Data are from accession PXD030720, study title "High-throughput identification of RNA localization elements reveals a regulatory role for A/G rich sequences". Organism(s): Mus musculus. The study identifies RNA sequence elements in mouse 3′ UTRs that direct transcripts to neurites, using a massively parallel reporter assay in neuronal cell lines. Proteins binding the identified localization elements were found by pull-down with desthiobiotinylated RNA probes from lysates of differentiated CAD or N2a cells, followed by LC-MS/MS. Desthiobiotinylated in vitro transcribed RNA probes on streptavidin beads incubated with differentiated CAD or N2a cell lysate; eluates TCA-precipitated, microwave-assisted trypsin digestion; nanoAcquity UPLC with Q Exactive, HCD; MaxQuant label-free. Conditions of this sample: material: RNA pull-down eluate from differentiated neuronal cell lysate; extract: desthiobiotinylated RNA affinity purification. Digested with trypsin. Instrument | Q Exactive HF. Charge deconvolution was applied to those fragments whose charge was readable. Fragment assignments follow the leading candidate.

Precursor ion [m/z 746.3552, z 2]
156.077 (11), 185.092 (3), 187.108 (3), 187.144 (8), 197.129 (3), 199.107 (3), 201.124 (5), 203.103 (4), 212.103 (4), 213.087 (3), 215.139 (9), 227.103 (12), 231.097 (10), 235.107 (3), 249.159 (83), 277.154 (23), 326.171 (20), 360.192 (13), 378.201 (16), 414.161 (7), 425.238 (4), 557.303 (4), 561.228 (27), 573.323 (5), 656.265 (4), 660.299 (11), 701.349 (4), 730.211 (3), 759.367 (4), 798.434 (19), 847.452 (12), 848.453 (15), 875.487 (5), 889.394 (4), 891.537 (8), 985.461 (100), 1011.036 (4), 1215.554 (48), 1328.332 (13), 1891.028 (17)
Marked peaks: 985.461 = y8 | 249.159 = a2 | 1215.554 = y10 | 561.228 = y4 | 277.154 = b2 | 326.171 = internal-PEV | 378.201 = b3 | 360.192 = b3-H2O | 227.103 = internal-EP | 660.299 = y5 | 156.077 = y1 | 231.097 = internal-TE | 215.139 = internal-IT | 187.144 = internal-IT-CO | 414.161 = y3 | 203.103 = internal-TE-CO | 759.367 = y6 | 701.349 = internal-PEVVFE | 425.238 = internal-PEVV | 199.107 = internal-EP-CO | 213.087 = internal-TE-H2O | 197.129 = internal-IT-H2O
Candidates:
* YITEPEVVFEEH [secure]
PTMs: none | Chemical formula: C69H98N14O23 | Calculated monoisotopic mass: 1490.6929 Da | Explained intensity: 76% | From protein: G-rich sequence factor 1 (Grsf1, Q8C5Q4) | Position in protein: 348-359 | Termini: one end was not made by the enzyme